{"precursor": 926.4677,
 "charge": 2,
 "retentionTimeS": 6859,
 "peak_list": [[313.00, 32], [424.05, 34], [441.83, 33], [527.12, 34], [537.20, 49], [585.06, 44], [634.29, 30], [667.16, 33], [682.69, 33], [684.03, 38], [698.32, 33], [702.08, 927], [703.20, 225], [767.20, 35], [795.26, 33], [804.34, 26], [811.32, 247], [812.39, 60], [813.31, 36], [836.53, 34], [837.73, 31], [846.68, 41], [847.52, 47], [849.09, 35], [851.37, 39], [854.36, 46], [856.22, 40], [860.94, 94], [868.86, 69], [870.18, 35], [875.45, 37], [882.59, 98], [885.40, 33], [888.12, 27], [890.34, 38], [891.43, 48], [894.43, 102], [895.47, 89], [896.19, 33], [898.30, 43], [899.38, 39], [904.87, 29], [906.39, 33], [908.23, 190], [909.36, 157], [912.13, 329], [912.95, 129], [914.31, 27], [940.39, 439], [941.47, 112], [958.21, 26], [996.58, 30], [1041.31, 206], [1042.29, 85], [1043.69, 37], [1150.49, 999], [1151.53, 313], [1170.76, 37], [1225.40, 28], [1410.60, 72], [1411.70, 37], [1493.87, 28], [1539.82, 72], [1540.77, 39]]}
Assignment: [TMT6plex]-EPELLEPIPYEFM[Oxidation]
Confidence: 99%
Alternatives: none close
Theoretical neutral mass: 1850.9215 Da | Precursor error: -0.3 ppm | Intensity explained: 68% | Cleavages seen: 7 of 12 | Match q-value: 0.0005 | Source protein: Large ribosomal subunit protein eL21 (RPL21, P46778) | Observed mass: 1850.921 Da | Specificity: one end was not made by the enzyme
Identified fragments:
1150.49,b8
702.08,y5
940.39,b6
912.13,y7
1151.53,b8 M+1
811.32,b5
703.20,y5 M+1
1041.31,y8
912.95,y7 M+1
941.47,b6 M+1
1042.29,y8 M+1
1539.82,b11
1410.60,b10
812.39,b5 M+1
585.06,b3
1540.77,b11 M+1
684.03,y5-H2O
1411.70,b10 M+1
424.05,y3-H2O
698.32,b4
313.00,y2

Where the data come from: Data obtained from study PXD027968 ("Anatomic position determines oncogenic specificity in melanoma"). Organism of origin: Homo sapiens. Sample details: strain: WM3918; material: melanoma cells; genotype: CRKL overexpression; extract: anti-V5 immunoprecipitation; multiplexed groups: V5-tagged CRKL bait (6 replicates) and untagged CRKL control (5 replicates). Proteins were subjected to digestion with trypsin. MS instrument: Orbitrap Fusion Lumos | fragmentation: CID. Fragment masses are of low resolution, good to about 0.5 m/z.